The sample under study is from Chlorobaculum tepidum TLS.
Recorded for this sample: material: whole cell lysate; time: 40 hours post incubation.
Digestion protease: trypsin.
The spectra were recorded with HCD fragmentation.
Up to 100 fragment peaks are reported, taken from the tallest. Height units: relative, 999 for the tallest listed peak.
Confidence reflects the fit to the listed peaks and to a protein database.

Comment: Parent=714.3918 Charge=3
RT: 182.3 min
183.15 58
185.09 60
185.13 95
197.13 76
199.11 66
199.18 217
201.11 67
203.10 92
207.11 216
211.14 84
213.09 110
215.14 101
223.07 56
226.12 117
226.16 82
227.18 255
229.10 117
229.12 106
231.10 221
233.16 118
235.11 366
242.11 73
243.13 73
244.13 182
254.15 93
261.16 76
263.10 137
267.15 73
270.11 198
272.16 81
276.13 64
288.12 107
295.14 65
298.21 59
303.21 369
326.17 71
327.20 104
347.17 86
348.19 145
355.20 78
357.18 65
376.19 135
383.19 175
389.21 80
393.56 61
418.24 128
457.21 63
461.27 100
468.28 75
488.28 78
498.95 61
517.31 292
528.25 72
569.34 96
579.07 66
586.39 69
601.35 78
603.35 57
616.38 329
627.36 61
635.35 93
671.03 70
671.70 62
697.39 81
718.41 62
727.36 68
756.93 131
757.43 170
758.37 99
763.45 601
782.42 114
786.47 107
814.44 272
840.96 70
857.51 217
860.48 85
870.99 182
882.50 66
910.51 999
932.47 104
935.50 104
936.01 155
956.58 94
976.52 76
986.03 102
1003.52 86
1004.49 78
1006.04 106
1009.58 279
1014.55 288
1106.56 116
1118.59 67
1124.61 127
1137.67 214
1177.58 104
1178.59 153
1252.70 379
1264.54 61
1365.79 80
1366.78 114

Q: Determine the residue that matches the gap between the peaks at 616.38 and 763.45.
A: The gap is 147.07, which matches phenylalanine (F), residue mass 147.07.

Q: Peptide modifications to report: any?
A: No, nothing to report.

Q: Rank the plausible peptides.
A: LGTELDFIDKVFFVVDRK
Certainty: 0.99
Not ruled out: none in contention

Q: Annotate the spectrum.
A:
| m/z | ion |
|---|---|
| 203.10 | int(TE-CO) |
| 213.09 | int(TE-H2O) |
| 215.14 | int(EL-CO) |
| 229.12 | int(LD) |
| 231.10 | int(TE) |
| 233.16 | int(FI-CO) |
| 243.13 | int(EL) |
| 244.13 | int(DK) |
| 254.15 | b3-H2O |
| 261.16 | int(FI) |
| 263.10 | int(DF) |
| 267.15 | int(FF-CO) |
| 270.11 | int(GTE-H2O) |
| 272.16 | b3 |
| 288.12 | int(GTE) |
| 295.14 | int(FF) |
| 303.21 | y2 |
| 376.19 | int(LDF) |
| 383.19 | b4-H2O |
| 418.24 | y3 |
| 517.31 | y4 |
| 569.34 | y9^2 |
| 616.38 | y5 |
| 756.93 | y12^2 |
| 757.43 | y12^2 isotope |
| 758.37 | b7-H2O |
| 763.45 | y6 |
| 814.44 | y13^2 |
| 870.99 | y14^2 |
| 910.51 | y7 |
| 935.50 | y15^2 |
| 986.03 | y16^2 |
| 1004.49 | b9 |
| 1006.04 | y17-NH3^2 |
| 1009.58 | y8 |
| 1014.55 | y17^2 |
| 1137.67 | y9 |
| 1252.70 | y10 |
| 1365.79 | y11 |
Likely interfering peptide: YAILLIFQAMDAAGKDSAIK [z=3] - b2 235.11, b3 348.19, b4 461.27, y7 718.41, y9 860.48, y12 1177.58